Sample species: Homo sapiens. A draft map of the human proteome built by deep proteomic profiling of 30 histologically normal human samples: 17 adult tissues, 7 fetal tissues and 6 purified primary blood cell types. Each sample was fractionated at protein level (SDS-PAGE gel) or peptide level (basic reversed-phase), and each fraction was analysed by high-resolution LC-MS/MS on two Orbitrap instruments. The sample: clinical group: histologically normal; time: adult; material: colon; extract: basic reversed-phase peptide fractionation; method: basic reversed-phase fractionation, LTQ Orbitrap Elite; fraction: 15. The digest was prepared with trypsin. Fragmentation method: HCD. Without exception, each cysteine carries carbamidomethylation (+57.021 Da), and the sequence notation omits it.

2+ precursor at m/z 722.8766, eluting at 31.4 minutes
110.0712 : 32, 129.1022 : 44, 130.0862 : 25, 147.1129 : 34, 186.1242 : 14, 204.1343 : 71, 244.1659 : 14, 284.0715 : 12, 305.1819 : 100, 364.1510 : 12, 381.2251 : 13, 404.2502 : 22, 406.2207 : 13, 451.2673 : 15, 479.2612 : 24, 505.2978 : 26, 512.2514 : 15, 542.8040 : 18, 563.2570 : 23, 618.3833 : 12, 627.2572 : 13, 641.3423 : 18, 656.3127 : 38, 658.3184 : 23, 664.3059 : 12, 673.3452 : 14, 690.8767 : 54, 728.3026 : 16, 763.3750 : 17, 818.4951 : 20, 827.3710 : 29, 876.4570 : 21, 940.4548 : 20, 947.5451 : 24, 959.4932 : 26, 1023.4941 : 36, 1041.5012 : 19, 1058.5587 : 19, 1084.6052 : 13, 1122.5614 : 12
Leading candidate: VGGM[Oxidation]HETVLTVTGK
Reliability: 99%
PTMs: oxidation on M4
Taxon: Homo sapiens
Observed mass: 1443.739 Da
Explained peaks:
immonium H	110.0712
a2	129.1022
y1-NH3	130.0862
y1	147.1129
a3	186.1242
y2	204.1343
y3	305.1819
y4	404.2502
y5	505.2978
b10-H2O^2+	512.2514
y10^2+	542.8040
b6-CH4SO	563.2570
y6	618.3833
b6	627.2572
y13-CH4SO^2+	641.3423
b7-CH4SO	664.3059
y13^2+	673.3452
parent-CH4SO^2+	690.8767
b7	728.3026
b8-CH4SO	763.3750
y8	818.4951
b8	827.3710
b9-CH4SO	876.4570
b9	940.4548
y9	947.5451
b10-H2O	1023.4941
b10	1041.5012
y10	1084.6052
b11-H2O	1122.5614